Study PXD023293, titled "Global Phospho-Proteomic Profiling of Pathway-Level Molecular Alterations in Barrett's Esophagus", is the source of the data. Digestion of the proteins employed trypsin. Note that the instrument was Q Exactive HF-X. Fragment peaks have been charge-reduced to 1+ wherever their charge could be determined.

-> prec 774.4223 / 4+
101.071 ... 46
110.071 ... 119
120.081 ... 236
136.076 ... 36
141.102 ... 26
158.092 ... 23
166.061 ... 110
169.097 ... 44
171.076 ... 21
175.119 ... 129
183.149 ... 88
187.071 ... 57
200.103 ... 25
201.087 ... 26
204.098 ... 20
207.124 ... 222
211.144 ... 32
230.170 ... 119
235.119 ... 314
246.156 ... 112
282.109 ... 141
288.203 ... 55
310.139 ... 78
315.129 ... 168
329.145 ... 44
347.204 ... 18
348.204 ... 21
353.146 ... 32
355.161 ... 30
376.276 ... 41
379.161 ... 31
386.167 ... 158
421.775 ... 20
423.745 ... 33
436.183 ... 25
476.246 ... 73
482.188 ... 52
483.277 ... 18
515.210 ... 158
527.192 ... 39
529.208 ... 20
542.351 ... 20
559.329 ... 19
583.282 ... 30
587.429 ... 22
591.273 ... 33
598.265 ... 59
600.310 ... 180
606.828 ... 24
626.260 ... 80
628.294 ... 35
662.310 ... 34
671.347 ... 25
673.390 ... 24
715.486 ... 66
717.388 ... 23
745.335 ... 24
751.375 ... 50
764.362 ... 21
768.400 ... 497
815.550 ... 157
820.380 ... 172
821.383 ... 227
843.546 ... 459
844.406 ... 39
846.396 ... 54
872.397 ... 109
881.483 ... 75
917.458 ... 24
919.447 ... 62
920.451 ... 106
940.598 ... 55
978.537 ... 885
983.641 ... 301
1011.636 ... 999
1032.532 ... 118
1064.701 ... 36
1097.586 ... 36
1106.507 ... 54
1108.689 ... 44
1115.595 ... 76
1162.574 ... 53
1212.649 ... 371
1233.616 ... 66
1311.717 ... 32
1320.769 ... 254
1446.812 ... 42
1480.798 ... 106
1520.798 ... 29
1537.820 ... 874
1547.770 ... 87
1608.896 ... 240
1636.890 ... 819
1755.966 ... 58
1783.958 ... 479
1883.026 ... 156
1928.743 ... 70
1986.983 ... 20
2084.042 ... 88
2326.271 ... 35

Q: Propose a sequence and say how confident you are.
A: (tmt)-K(tmt)QQPAPPDC(cam)GVFVPHPLPAPAGEAR
Confidence: 99%

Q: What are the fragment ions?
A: immonium Q (101.071), immonium H (110.071), immonium F (120.081), int. PA-CO (141.102), y1-NH3 (158.092), int. PA (169.097), y1 (175.119), int. PL-CO (183.149), int. GE (187.071), int. EA (201.087), int. PH-CO (207.124), int. PL (211.144), whole tag (230.170), int. PH (235.119), y2 (246.156), int. PPD (310.139), int. AGEA (329.145), int. HPL (348.204), int. PAGE (355.161), int. PPDC(cam)G (527.192), int. PDC(cam)GV (529.208), y6-NH3 (583.282), b1 (587.429), y6 (600.310), y12++ (606.828), int. PPDC(cam)GV (626.260), y7 (671.347), b2 (715.486), y22+++ (751.375), y8 (768.400), a3 (815.550), b3 (843.546), y9 (881.483), b4 (940.598), y10 (978.537), a5 (983.641), b5 (1011.636), y11-H2O (1097.586), b6 (1108.689), y11 (1115.595), y12 (1212.649), y13 (1311.717), b8 (1320.769), b9 (1480.798), b10-NH3 (1520.798), b10 (1537.820), a11 (1608.896), b11 (1636.890), a12 (1755.966), b12 (1783.958), b13 (1883.026), y19 (1986.983), y20 (2084.042)